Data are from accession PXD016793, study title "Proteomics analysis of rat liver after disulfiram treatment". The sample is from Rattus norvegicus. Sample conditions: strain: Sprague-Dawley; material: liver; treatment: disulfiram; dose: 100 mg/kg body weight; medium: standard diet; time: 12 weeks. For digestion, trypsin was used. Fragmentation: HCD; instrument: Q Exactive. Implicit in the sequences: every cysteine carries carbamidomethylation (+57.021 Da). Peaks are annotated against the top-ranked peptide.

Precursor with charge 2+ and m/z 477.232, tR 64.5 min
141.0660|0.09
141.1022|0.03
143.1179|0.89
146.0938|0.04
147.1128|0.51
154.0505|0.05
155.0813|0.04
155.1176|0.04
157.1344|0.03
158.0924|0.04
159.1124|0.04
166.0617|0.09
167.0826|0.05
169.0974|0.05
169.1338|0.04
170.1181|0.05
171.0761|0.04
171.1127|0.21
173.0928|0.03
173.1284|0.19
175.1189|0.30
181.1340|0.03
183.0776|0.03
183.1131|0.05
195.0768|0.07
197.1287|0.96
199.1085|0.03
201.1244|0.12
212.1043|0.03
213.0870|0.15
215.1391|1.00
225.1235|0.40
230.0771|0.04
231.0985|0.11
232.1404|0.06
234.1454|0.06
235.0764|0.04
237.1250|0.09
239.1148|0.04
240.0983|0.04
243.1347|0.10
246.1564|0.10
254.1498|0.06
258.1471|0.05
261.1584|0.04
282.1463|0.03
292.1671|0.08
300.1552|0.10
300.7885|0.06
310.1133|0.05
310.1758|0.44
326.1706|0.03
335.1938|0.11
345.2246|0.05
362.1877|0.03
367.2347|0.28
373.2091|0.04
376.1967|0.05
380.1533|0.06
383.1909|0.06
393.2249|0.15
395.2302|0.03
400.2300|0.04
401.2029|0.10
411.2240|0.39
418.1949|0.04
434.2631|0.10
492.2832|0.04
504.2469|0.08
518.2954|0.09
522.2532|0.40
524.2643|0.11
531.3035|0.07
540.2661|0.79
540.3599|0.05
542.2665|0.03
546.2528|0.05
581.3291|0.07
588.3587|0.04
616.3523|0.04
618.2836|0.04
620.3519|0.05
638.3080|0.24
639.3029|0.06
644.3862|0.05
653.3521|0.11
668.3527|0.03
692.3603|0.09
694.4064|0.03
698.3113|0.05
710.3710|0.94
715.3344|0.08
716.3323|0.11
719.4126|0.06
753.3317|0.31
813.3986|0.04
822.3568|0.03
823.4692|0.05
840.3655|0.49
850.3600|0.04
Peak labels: y1+ +R = 175.1189; y2+ +A = 246.1564; y3+ +F = 393.2249; y4+ +M = 524.2643; y5+ +N = 638.3080; y6+ +D = 753.3317; y7+ +S = 840.3655; b2+ +LS = 201.1244; y1-NH3+ = 158.0924; y3-NH3+ = 376.1967; y7-H2O+ = 822.3568; b2-H2O+ = 183.1131; a2+ = 173.1284
Possible sequences:
- LSDNMFAR (99%)
Formula: C40H64N12O13S
Theoretical neutral mass: 952.4437 Da
Bond coverage: 7 of 7
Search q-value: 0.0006
Residues the ladder does not order: none